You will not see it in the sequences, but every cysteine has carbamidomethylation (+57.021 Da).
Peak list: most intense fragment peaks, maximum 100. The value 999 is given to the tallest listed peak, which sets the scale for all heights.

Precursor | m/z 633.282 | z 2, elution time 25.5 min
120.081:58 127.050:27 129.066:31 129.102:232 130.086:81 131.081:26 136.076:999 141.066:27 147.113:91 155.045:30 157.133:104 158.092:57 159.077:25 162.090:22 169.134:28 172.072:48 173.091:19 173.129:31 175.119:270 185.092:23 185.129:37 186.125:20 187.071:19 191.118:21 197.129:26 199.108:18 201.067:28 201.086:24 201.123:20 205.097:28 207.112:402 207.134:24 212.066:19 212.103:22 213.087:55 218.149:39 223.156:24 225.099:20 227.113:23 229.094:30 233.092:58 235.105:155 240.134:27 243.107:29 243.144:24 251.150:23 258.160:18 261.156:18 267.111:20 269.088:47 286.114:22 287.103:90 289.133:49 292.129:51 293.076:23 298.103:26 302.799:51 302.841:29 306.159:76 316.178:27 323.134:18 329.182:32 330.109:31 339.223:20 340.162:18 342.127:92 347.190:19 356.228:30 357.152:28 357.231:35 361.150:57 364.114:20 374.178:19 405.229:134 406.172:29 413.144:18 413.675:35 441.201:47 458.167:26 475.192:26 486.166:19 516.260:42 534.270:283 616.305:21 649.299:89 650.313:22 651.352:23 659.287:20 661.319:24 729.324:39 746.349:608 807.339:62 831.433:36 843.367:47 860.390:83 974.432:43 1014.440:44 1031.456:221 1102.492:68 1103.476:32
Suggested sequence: YAGNNPDEVMR - 99%
Formula: C52H80N16O19S | Backbone bonds with an ion: 10 of 10 | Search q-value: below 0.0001 | Source protein: Uncharacterized protein (PMI2107, B4F1B7) | Protein's organism: Proteus mirabilis
Fragment matches: 175.119 is y1, 306.159 is y2, 405.229 is y3, 534.270 is y4, 649.299 is y5, 746.349 is y6, 860.390 is y7, 974.432 is y8, 1031.456 is y9, 1102.492 is y10, 235.105 is b2, 292.129 is b3, 406.172 is b4, 158.092 is y1-NH3, 289.133 is y2-NH3, 516.260 is y4-H2O, 729.324 is y6-NH3, 843.367 is y7-NH3, 207.112 is a2, 129.066 is AG internal, 172.072 is GN internal, 185.092 is PD-CO internal, 212.103 is NP internal, 213.087 is PD internal, 229.094 is NN internal, 243.107 is AGN internal, 286.114 is GNN internal, 342.127 is PDE internal, 357.152 is AGNN internal, 441.201 is PDEV internal, 136.076 is Imm-Y

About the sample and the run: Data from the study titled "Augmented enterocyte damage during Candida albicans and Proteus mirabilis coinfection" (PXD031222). Species listed for the study: Candida albicans and Proteus mirabilis HI4320. Proteolysis: trypsin. The measurements were made on Q Exactive HF.